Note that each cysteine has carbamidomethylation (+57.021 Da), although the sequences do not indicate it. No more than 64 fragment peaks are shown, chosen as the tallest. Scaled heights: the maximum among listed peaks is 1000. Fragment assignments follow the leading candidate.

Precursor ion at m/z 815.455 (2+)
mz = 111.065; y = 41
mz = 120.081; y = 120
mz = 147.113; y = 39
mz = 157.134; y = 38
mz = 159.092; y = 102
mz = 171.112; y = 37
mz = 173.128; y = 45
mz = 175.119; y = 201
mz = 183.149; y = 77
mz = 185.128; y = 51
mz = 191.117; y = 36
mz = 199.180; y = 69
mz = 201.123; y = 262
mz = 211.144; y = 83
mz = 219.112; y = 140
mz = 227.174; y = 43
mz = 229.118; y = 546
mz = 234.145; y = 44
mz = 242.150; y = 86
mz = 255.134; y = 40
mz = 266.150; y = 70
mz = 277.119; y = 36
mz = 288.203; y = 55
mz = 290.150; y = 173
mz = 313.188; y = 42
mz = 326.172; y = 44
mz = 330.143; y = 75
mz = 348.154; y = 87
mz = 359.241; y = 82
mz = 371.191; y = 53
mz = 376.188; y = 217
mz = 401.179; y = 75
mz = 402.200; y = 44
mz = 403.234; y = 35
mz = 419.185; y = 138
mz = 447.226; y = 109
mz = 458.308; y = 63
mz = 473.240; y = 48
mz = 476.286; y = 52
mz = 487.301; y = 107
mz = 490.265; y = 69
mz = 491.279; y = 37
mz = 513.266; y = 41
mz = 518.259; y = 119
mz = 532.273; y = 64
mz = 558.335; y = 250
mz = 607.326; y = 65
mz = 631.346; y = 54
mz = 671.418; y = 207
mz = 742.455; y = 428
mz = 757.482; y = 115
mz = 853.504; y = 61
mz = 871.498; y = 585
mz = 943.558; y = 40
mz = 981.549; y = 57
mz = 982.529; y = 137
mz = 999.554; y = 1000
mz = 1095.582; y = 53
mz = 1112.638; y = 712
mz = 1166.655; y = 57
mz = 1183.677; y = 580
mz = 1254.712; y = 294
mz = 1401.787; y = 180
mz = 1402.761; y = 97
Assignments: 120.081 is imm. F, 157.134 is internal AL-CO, 175.119 is y1, 185.128 is internal AL, 191.117 is internal FA-CO, 201.123 is a2, 219.112 is internal FA, 229.118 is b2, 242.150 is internal LQ, 277.119 is internal EF, 288.203 is y2, 290.150 is internal FAA, 313.188 is internal ALQ, 330.143 is internal EFA-H2O, 348.154 is internal EFA, 359.241 is y3, 371.191 is internal LQE, 376.188 is b3, 403.234 is internal FAAL, 447.226 is b4, 487.301 is y4, 490.265 is a5, 491.279 is y9-H2O^2+, 518.259 is b5, 558.335 is y5, 631.346 is b6, 671.418 is y6, 742.455 is y7, 871.498 is y8, 981.549 is y9-H2O, 982.529 is y9-NH3, 999.554 is y9, 1112.638 is y10, 1166.655 is y11-NH3, 1183.677 is y11, 1254.712 is y12, 1401.787 is y13
Match: VEFAALQEALAQALR 0.99
Chemical formula: C73H120N20O22 | Theoretical neutral mass: 1628.8886 Da | Explained intensity: 81% | Cleavages seen: 13 of 14 | Protein match: Nuclear mitotic apparatus protein 1 (NUMA1, A0ABI0P0E9) | Observed mass: 1628.895 Da | Residues whose order the peaks leave open: V1-E2

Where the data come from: The biological source of the sample is Bos taurus. Conditions of this sample: strain: Holstein; material: rumen epithelium. Digestion of the proteins employed trypsin. Instrument used: Q Exactive HF. Fragmentation used: HCD.